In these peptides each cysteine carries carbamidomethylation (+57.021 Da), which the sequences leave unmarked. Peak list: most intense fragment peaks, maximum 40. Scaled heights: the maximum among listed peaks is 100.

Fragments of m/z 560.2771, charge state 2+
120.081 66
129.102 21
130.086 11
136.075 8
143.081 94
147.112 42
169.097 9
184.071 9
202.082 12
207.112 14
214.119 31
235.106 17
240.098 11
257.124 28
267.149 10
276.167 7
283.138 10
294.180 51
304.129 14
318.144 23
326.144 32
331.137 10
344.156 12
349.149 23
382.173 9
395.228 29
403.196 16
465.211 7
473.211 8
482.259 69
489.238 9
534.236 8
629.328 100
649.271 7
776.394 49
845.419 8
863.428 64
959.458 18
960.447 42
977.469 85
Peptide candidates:
  (+43.01)-VNSFFSTFK [80%]
Peak identities:
147.112	y1
294.180	y2
395.228	y3
482.259	y4
629.328	y5
776.394	y6
863.428	y7
977.469	y8
489.238	y8++
143.081	b1
257.124	b2
344.156	b3
129.102	y1-H2O
130.086	y1-NH3
845.419	y7-H2O
959.458	y8-H2O
960.447	y8-NH3
240.098	b2-NH3
326.144	b3-H2O
473.211	b4-H2O
184.071	int(NS-H2O)
202.082	int(NS)
207.112	int(SF-CO)
235.106	int(SF)
331.137	int(NSF-H2O)
349.149	int(NSF)
382.173	int(SFF)
120.081	immonium F

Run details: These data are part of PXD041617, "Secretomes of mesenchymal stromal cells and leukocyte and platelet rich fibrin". organism=Homo sapiens. The study compares the secreted proteome of human bone marrow mesenchymal stromal cells with that of leukocyte- and platelet-rich fibrin, an established growth-factor therapy, in the context of wound healing and regeneration. Conditioned media from three donors per group were analysed by label-free quantitative proteomics, with an additional pooled sample per group. Experimental condition: material: L-PRF conditioned medium; extract: conditioned medium, 3 kDa ultrafiltration. The digesting enzyme was trypsin. Fragmentation: HCD; instrument: LTQ Orbitrap Elite.